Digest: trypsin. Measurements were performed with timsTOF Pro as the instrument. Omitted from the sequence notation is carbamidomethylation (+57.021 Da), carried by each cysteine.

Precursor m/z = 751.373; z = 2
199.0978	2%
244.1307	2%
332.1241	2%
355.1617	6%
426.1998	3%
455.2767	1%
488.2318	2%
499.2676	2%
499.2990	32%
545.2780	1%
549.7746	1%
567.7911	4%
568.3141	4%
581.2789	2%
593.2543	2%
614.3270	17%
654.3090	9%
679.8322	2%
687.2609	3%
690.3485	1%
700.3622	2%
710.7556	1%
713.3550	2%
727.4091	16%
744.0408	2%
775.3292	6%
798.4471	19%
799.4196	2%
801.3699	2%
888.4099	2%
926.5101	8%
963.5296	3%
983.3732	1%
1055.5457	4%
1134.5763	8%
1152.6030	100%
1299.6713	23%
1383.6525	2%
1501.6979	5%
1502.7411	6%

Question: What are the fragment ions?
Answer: 499.2990 -> y4, 614.3270 -> y5 +D, 727.4091 -> y6 +L, 798.4471 -> y7 +A, 926.5101 -> y8 +Q, 1055.5457 -> y9 +E, 1152.6030 -> y10 +P, 1299.6713 -> y11 +F, 775.3292 -> b7, 888.4099 -> b8 +L, 332.1241 -> b3-H2O, 687.2609 -> b6-NH3, 355.1617 -> PEQ internal, 426.1998 -> PEQA internal, 654.3090 -> PEQALD internal

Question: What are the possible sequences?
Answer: DSFPEQALDPINR (99%)

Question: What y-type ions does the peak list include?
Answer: y4, y5, y6, y7, y8, y9, y10 and y11.

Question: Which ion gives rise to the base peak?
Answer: m/z 1152.6030 is assigned as y10, that is, the last 10 residues (PEQALDPINR), charge 1+.

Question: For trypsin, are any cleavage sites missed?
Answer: No missed cleavages.